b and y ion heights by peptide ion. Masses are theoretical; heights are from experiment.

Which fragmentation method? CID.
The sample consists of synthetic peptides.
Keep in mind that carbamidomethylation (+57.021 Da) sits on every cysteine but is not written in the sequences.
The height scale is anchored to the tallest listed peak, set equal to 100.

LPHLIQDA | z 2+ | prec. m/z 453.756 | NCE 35
205.0819	33.0 (y2)
211.1441	4.0 (b2)
333.1405	17.0 (y3)
348.2030	8.0 (b3)
351.7185	6.0 (b6++)
397.2138	5.0 (y7++)
409.2320	100.0 (b7++)
446.2245	19.0 (y4)
461.2871	5.0 (b4)
559.3086	4.0 (y5)
574.3712	37.0 (b5)
696.3675	2.0 (y6)
702.4297	53.0 (b6)
793.4203	4.0 (y7)
817.4567	6.0 (b7)

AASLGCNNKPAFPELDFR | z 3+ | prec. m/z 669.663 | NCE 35
230.1135	3.6 (b3)
322.1874	35.7 (y2)
343.1976	3.6 (b4)
388.7005	29.8 (y6++)
400.2191	2.4 (b5)
437.2143	2.4 (y3)
458.7189	3.6 (b9++)
462.2347	9.5 (y7++)
507.2453	2.4 (b10++)
542.7639	7.1 (b11++)
546.2797	16.7 (y9++)
550.2984	8.3 (y4)
560.2497	4.8 (b6)
610.3271	7.1 (y10++)
616.2980	38.1 (b12++)
679.3409	7.1 (y5)
724.3701	9.5 (y12++)
729.3457	2.4 (b14++)
776.3937	70.2 (y6)
785.8878	2.4 (b15++)
788.3356	3.6 (b8)
804.3854	25.0 (y13++)
832.8961	100.0 (y14++)
843.4012	29.8 (b16++)
889.4382	20.2 (y15++)
916.4305	10.7 (b9)
923.4622	9.5 (y7)
932.9542	33.3 (y16++)
994.4993	4.8 (y8)
1084.5204	6.0 (b11)
1091.5520	8.3 (y9)
1231.5889	17.9 (b12)

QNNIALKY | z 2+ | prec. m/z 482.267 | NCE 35
182.0812	35.0 (y1)
243.1088	7.0 (b2)
247.6523	1.0 (y4++)
310.1761	93.0 (y2)
357.1517	3.0 (b3)
361.2158	1.0 (y6++)
391.7296	24.0 (b7++)
418.2372	2.0 (y7++)
423.2602	34.0 (y3)
470.2358	11.0 (b4)
494.2973	100.0 (y4)
541.2729	8.0 (b5)
607.3813	9.0 (y5)
654.3569	39.0 (b6)
721.4243	15.0 (y6)
782.4519	22.0 (b7)
835.4672	2.0 (y7)

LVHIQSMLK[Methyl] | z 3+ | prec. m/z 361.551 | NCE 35
161.1284	5.0 (y1)
175.6130	2.0 (b3++)
203.1301	2.0 (y3++)
213.1598	6.0 (b2)
232.1550	3.0 (b4++)
246.6461	7.0 (y4++)
274.2125	39.0 (y2)
296.1843	24.0 (b5++)
310.6754	5.0 (y5++)
339.7003	9.0 (b6++)
350.2187	75.0 (b3)
367.2175	10.0 (y6++)
405.2530	17.0 (y3)
435.7469	49.0 (y7++)
461.7626	6.0 (b8++)
463.3027	7.0 (b4)
485.2811	100.0 (y8++)
492.2850	64.0 (y4)
591.3613	4.0 (b5)
620.3436	6.0 (y5)
678.3933	5.0 (b6)
733.4277	6.0 (y6)
809.4338	2.0 (b7)

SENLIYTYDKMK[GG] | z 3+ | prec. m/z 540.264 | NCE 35
196.6017	2.0 (y2++)
217.0819	18.0 (b2)
260.6492	6.0 (y3++)
261.1557	19.0 (y1)
318.1627	2.0 (y4++)
331.1248	8.0 (b3)
392.1962	6.0 (y2)
399.6944	14.0 (y5++)
444.2089	19.0 (b4)
450.2182	19.0 (y6++)
520.2912	55.0 (y3)
531.7499	37.0 (y7++)
557.2930	59.0 (b5)
588.2919	23.0 (y8++)
614.2982	4.0 (b10++)
635.3181	44.0 (y4)
644.8339	20.0 (y9++)
679.8185	27.0 (b11++)
701.8554	100.0 (y10++)
720.3563	13.0 (b6)
766.3767	4.0 (y11++)
798.3815	23.0 (y5)
821.4039	6.0 (b7)
899.4291	11.0 (y6)
1062.4924	6.0 (y7)

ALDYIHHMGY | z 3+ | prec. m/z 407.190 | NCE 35
182.0812	5.0 (y1)
185.1284	10.0 (b2)
239.1026	1.0 (y2)
370.1431	1.0 (y3)
379.1761	7.0 (y6++)
460.7078	4.0 (y7++)
491.2342	2.0 (b8++)
518.2213	100.0 (y8++)
519.7449	7.0 (b9++)
574.7633	13.0 (y9++)
644.2609	1.0 (y5)

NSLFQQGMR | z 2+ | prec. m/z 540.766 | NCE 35
175.1190	5.0 (y1)
202.0822	11.0 (b2)
246.1234	1.0 (y4++)
306.1594	4.0 (y2)
310.1527	1.0 (y5++)
315.1663	38.0 (b3)
363.1809	19.0 (y3)
383.6869	4.0 (y6++)
440.2289	15.0 (y7++)
462.2347	17.0 (b4)
483.7449	15.0 (y8++)
491.2395	24.0 (y4)
590.2933	6.0 (b5)
619.2980	45.0 (y5)
718.3519	7.0 (b6)
766.3665	100.0 (y6)
775.3734	2.0 (b7)
879.4506	31.0 (y7)
906.4138	7.0 (b8)

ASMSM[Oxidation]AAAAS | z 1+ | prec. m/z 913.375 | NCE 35
524.1843	2.0 (b5)
537.2337	2.0 (y6)
595.2214	3.0 (b6)
666.2585	10.0 (b7)
737.2957	52.0 (b8)
755.3062	2.0 (y8)
808.3328	100.0 (b9)
842.3383	7.0 (y9)

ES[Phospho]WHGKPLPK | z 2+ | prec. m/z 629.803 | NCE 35
244.1656	38.0 (y2)
291.7023	1.0 (y5++)
297.0482	3.0 (b2)
320.2130	2.0 (y6++)
339.1076	10.0 (b5++)
357.2496	4.0 (y3)
388.7425	38.0 (y7++)
403.1551	3.0 (b6++)
451.6815	6.0 (b7++)
454.3024	50.0 (y4)
481.7822	100.0 (y8++)
483.1275	13.0 (b3)
508.2235	15.0 (b8++)
556.7499	21.0 (b9++)
565.2814	57.0 (y9++)
620.1865	14.0 (b4)
639.4188	52.0 (y6)
677.2079	2.0 (b5)
776.4777	19.0 (y7)
805.3029	14.0 (b6)
902.3557	2.0 (b7)
962.5571	7.0 (y8)
1015.4397	17.0 (b8)
1112.4924	5.0 (b9)

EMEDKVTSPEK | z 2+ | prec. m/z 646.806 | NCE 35
261.0904	6.0 (b2)
276.1554	5.0 (y2)
373.2082	79.0 (y3)
390.1329	7.0 (b3)
394.7292	31.0 (y7++)
452.2427	38.0 (y8++)
460.2402	68.0 (y4)
505.1599	13.0 (b4)
516.7640	40.0 (y9++)
561.2878	95.0 (y5)
573.7528	4.0 (b10++)
582.2842	100.0 (y10++)
633.2549	9.0 (b5)
660.3563	89.0 (y6)
732.3232	24.0 (b6)
788.4512	81.0 (y7)
833.3710	22.0 (b7)
903.4782	72.0 (y8)
920.4030	33.0 (b8)
1017.4557	3.0 (b9)
1032.5208	60.0 (y9)
1146.4983	40.0 (b10)